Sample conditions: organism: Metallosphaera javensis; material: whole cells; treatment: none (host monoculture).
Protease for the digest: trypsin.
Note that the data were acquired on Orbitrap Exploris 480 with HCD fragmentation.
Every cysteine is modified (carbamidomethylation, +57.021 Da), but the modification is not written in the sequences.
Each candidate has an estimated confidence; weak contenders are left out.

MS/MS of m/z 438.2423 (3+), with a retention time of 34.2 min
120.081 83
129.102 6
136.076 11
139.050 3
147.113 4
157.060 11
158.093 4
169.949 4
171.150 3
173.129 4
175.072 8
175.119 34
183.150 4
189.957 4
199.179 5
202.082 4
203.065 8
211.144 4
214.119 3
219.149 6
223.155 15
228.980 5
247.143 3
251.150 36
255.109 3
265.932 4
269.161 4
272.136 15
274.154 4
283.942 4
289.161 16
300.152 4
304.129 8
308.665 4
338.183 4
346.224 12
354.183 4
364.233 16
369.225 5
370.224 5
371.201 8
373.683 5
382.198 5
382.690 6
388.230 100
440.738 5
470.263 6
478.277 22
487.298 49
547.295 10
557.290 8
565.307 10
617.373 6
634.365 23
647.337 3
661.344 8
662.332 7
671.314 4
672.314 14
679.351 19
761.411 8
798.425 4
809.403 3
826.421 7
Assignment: HLLNSNFVVNR
Estimated confidence: high, 99%
Calculated monoisotopic mass: 1311.7048 Da
Precursor error: +0.2 ppm
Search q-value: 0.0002
Measured neutral mass: 1311.705 Da
Peak identities:
ion	m/z
y3	388.230
imm(F)	120.081
y4	487.298
b2	251.150
y1	175.119
y5	634.365
b4	478.277
b6	679.351
y2	289.161
b3	364.233
a2	223.155
y2-NH3	272.136
b3-H2O	346.224
b5	565.307
b5-H2O	547.295
b6-H2O	661.344
y3-NH3	371.201
b7	826.421
int FV-CO	219.149
y1-NH3	158.093
int NS	202.082
a7	798.425
b5-H2O++	274.154
int VN	214.119
int FV	247.143